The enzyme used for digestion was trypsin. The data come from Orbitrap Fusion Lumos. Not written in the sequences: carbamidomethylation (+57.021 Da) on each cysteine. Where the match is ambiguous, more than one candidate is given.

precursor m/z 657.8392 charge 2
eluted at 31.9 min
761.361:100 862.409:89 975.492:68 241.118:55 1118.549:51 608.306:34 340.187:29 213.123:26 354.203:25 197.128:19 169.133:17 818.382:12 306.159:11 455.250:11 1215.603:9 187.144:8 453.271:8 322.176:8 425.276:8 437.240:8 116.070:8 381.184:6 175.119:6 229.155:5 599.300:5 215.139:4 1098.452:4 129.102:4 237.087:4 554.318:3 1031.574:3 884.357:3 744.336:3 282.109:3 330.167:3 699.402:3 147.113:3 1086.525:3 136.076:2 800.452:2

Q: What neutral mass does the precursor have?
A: 1313.664 Da; that is (m/z − 1.00728) times 2.

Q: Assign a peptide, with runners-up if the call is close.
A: VPE[+14.0157]ITPTQEMR (probable)

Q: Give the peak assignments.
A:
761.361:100[y6] 862.409:89[y7] 975.492:68[y8] 241.118:55[int(PE[+14.0157])] 1118.549:51[y9] 608.306:34[y10^2] 340.187:29[b3] 213.123:26[int(PE[+14.0157]-CO)] 354.203:25[int(PE[+14.0157]I)] 197.128:19[b2] 169.133:17[a2] 818.382:12[?] 306.159:11[y2] 455.250:11[int(PE[+14.0157]IT)] 1215.603:9[y10] 187.144:8[int(IT-CO)] 453.271:8[b4] 322.176:8[b3-H2O] 425.276:8[a4] 437.240:8[?] 116.070:8[?] 381.184:6[y6^2] 175.119:6[y1] 229.155:5[?] 599.300:5[y10-H2O^2] 215.139:4[int(IT)] 1098.452:4[?] 129.102:4[?] 237.087:4[?] 554.318:3[b5] 1031.574:3[?] 884.357:3[?] 744.336:3[y6-NH3] 282.109:3[?] 330.167:3[?] 699.402:3[?] 147.113:3[?] 1086.525:3[?] 136.076:2[?] 800.452:2[?]

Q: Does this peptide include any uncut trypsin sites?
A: Zero missed sites.

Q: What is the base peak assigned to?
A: The peak at m/z 761.361 comes from y6, that is, the last 6 residues (PTQEMR), charge 1+.